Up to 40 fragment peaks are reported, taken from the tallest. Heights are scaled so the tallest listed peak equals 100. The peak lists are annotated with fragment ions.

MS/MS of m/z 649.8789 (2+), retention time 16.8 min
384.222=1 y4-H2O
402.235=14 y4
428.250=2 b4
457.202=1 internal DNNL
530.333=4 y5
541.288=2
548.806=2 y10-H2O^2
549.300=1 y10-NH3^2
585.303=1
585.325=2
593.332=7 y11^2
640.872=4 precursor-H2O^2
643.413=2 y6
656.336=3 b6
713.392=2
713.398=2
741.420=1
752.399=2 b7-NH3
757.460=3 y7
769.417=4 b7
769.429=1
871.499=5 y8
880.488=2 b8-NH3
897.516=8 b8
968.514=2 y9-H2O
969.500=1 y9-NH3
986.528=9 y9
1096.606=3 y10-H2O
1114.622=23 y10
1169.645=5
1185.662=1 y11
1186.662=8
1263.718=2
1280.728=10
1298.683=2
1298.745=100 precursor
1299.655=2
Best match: LAKDNNLKPGTK
Reliability: 0.99
Modified residues: none
Monoisotopic mass: 1297.7354 Da
Precursor mass error: +6.0 ppm
Cleavages seen: 8 of 11
Order not fixed by the main ion series: P9-K12

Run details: The sample material stems from Chryseobacterium nematophagum. Recorded for this sample: material: culture supernatant (secreted proteins); time: overnight culture; extract: TCA precipitation. The digest was prepared with trypsin. Spectra were acquired on timsTOF HT.